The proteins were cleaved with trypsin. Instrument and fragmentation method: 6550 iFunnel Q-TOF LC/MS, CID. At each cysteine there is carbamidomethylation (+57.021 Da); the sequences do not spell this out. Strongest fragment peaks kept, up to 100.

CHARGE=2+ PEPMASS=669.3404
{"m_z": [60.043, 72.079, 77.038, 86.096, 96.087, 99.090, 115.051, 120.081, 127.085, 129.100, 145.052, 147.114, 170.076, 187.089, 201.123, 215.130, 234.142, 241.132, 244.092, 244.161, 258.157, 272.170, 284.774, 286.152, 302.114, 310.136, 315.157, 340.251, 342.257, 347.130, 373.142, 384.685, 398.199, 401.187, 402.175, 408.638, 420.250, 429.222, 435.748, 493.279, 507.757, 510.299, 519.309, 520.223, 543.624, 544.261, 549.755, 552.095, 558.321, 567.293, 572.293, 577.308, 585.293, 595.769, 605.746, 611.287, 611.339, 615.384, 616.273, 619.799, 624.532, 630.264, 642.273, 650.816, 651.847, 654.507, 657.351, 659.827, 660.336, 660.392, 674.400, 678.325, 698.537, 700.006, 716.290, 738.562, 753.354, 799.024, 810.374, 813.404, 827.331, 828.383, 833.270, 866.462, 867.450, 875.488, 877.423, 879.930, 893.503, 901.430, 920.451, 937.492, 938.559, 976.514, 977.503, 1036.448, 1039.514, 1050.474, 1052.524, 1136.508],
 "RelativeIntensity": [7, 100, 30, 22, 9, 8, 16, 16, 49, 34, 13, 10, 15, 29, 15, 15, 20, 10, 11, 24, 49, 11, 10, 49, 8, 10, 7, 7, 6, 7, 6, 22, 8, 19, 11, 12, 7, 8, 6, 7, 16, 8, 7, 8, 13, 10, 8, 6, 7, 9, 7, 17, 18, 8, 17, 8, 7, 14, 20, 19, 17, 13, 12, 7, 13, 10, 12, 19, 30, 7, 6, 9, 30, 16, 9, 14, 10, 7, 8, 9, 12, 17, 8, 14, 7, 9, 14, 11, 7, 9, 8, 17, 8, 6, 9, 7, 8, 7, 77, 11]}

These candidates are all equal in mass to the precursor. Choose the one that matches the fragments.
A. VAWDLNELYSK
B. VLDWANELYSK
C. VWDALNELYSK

Choice C, VWDALNELYSK. Tally of matched b and y ions: 7 for A, 6 for B and 11 for C.

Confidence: 99%
Peak assignments: 147.114: y1; 234.142: y2; 510.299: y4; 866.462: y7; 937.492: y8; 1052.524: y9; 619.799: y10^2; 286.152: b2; 401.187: b3; 585.293: b5; 828.383: b7; 129.100: y1-18; 920.451: y8-17; 611.287: y10-17^2; 567.293: b5-18; 810.374: b7-18; 258.157: a2; 660.336: prec-18^2; 72.079: immonium V; 86.096: immonium L/I